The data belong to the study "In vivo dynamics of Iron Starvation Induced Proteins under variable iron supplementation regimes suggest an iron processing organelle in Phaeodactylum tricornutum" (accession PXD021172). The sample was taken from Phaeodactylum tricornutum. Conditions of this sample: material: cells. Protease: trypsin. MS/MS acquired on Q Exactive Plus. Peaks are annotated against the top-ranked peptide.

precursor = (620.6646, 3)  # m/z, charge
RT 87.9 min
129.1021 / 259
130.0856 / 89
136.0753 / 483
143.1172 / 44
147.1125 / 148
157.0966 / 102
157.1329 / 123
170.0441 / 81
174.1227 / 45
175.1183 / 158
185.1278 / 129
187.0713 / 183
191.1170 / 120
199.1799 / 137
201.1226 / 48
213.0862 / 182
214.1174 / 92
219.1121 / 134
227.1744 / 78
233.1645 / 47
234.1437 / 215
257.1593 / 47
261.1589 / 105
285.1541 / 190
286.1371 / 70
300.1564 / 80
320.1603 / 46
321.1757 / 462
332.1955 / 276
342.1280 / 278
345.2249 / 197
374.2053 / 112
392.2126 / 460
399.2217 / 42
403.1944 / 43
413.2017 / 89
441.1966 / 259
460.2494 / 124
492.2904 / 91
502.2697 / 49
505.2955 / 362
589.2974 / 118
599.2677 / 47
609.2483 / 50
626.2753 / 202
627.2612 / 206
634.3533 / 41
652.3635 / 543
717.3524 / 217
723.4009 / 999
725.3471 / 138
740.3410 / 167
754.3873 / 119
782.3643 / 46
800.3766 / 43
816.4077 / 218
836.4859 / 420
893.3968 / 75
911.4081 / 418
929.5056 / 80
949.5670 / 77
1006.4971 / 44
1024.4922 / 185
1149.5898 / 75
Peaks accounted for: 147.1125 y(1), 234.1437 y(2), 321.1757 y(3), 392.2126 y(4), 505.2955 y(5), 652.3635 y(6), 723.4009 y(7), 836.4859 y(8), 949.5670 y(9), 157.0966 b(2), 285.1541 b(3), 626.2753 b(6), 725.3471 b(7), 782.3643 b(8), 911.4081 b(9), 1024.4922 b(10), 130.0856 y(1)-NH3, 374.2053 y(4)-H2O, 634.3533 y(6)-H2O, 609.2483 b(6)-NH3, 893.3968 b(9)-H2O, 129.1021 a(2), 257.1593 a(3), 157.1329 int IA-CO, 185.1278 int IA, 187.0713 int GE, 191.1170 int AF-CO, 199.1799 int LI-CO, 213.0862 int PD, 219.1121 int AF, 227.1744 int LI, 233.1645 int FL-CO, 261.1589 int FL, 286.1371 int EVG, 300.1564 int GEL, 332.1955 int IAF, 342.1280 int PDE, 399.2217 int VGEL, 441.1966 int PDEV, 627.2612 int PDEVGE
Proposed sequence: VGQPDEVGELIAFLASSK
Confidence: 99%
Mods: none | Matched intensity: 75% | Bond coverage: 14 of 17 | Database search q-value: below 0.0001 | Species: Phaeodactylum tricornutum | Neutral mass: 1858.972 Da